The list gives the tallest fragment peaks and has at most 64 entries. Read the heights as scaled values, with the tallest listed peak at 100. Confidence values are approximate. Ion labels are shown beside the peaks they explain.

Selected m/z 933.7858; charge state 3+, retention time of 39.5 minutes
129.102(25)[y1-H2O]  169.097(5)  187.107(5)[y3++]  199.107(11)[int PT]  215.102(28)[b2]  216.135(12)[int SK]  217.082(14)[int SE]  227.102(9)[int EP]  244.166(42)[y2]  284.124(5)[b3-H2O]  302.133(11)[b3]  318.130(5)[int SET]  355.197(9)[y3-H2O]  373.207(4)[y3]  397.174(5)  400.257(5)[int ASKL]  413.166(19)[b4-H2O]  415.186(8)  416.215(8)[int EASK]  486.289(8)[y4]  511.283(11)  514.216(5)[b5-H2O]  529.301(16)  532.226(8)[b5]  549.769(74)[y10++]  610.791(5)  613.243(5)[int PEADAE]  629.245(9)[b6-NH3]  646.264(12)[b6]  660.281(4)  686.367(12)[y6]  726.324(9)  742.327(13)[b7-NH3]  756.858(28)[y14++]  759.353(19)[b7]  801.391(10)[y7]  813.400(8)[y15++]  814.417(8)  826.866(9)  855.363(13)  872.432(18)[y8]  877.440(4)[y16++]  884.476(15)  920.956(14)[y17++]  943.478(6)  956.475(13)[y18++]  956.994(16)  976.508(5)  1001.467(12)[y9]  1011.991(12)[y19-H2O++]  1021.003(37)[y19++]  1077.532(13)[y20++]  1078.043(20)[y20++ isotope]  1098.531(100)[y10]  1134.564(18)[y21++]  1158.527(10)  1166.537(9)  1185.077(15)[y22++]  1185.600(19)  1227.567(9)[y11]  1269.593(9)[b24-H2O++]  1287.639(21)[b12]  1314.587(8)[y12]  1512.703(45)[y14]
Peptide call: VDSETNIEASKLPTSEPEADAEIEPK
Estimated confidence: confident, 99%
PTMs: none
Chemical formula: C118H191N29O49
Theoretical neutral mass: 2798.3345 Da
Matched intensity: 82%
From protein: Histone-lysine N-methyltransferase SETD2 (SETD2, Q9BYW2)
Organism: Homo sapiens
Precursor neutral mass: 2798.336 Da
Stretches of unproven order: V1-D2, P13-T14, A21-E22, P25-K26

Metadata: The sample comes from Homo sapiens. Sample details: strain: HEK293T; medium: DMEM with 10% fetal calf serum and 2 mM glutamine; method: Q Exactive, HCD, label-free. Peptides were produced with trypsin as the protease. Frag. method: HCD.